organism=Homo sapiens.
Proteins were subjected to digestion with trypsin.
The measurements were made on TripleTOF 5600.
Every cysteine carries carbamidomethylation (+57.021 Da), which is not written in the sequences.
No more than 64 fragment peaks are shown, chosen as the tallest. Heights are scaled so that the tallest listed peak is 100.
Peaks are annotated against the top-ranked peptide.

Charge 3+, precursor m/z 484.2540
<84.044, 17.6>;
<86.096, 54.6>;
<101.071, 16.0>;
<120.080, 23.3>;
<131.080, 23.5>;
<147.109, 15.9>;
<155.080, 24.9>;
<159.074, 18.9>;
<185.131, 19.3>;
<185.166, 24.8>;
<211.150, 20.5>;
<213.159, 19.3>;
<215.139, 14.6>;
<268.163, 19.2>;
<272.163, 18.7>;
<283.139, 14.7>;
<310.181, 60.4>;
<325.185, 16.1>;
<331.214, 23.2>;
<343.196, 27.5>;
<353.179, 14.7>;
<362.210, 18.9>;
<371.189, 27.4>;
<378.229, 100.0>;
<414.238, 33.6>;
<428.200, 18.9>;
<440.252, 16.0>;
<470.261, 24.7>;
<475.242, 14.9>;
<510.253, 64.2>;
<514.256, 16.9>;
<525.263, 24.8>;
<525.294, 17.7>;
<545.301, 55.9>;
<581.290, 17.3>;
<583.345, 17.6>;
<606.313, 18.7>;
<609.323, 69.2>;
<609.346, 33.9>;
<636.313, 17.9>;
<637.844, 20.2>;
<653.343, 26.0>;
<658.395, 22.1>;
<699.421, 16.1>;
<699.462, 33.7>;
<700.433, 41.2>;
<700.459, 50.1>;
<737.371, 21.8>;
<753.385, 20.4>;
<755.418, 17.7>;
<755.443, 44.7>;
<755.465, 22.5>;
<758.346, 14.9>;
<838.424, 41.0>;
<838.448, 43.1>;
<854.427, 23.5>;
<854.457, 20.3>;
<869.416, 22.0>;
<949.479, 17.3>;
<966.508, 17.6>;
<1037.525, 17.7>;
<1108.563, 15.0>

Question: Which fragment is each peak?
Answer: 310.18 -> y2 | 510.25 -> y4 | 609.32 -> y5 | 737.37 -> y6 | 838.42 -> y7 | 966.51 -> y8 | 1037.53 -> y9 | 1108.56 -> y10 | 159.07 -> b2 | 272.16 -> b3 | 343.20 -> b4 | 414.24 -> b5 | 949.48 -> y8-NH3 | 475.24 -> y8-NH3++ | 581.29 -> y11-H2O++ | 637.84 -> y12-H2O++ | 325.19 -> b4-H2O | 131.08 -> a2 | 84.04 -> imm E-H2O | 86.10 -> imm L/I | 101.07 -> imm Q

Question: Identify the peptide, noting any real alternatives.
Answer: {"SALAAAQTQVAEYK": 0.99}

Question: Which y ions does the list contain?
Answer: y2, y4, y5, y6, y7, y8, y9 and y10.